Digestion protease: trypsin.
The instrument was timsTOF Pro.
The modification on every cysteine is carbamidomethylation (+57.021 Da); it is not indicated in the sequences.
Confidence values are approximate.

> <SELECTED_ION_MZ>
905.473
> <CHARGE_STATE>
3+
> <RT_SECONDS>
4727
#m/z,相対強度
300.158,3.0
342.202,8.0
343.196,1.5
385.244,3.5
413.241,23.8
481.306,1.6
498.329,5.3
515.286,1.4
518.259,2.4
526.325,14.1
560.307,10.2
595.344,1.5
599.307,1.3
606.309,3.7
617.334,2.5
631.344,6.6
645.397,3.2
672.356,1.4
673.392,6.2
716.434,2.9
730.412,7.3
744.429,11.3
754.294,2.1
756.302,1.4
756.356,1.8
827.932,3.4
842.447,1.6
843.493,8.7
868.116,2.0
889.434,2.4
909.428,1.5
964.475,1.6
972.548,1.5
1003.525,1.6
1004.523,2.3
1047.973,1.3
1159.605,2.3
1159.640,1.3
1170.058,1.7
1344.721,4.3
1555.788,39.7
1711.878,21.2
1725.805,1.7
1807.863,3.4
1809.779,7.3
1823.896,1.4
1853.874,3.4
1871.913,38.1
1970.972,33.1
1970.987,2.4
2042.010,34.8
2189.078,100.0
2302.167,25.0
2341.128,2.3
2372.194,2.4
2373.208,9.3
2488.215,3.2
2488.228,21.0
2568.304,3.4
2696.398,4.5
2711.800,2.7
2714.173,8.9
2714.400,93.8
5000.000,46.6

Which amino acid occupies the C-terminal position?
Lysine [K].

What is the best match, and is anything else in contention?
{"LLDAIFAVCGVPDSHFRPISSAVDK": 0.99}

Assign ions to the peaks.
300.158 (internal LDA) | 342.202 (b3+) | 343.196 (y3-H2O+) | 385.244 (a4+) | 413.241 (b4+) | 498.329 (a5+) | 526.325 (b5+) | 560.307 (y10++) | 606.309 (y6+) | 645.397 (a6+) | 672.356 (y12++) | 673.392 (b6+) | 716.434 (a7+) | 744.429 (b7+) | 827.932 (y15++) | 843.493 (b8+) | 972.548 (y9+) | 1003.525 (b9+) | 1555.788 (y14+) | 1711.878 (y16+) | 1871.913 (y17+) | 1970.972 (y18+) | 2042.010 (y19+) | 2189.078 (y20+) | 2302.167 (y21+) | 2373.208 (y22+) | 2488.228 (y23+) | 2568.304 (b24+) | 2714.400 (precursor+)

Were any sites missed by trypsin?
Missed sites: 0.

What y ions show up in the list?
y6, y9, y10, y12, y14, y15, y16, y17, y18, y19, y20, y21, y22 and y23.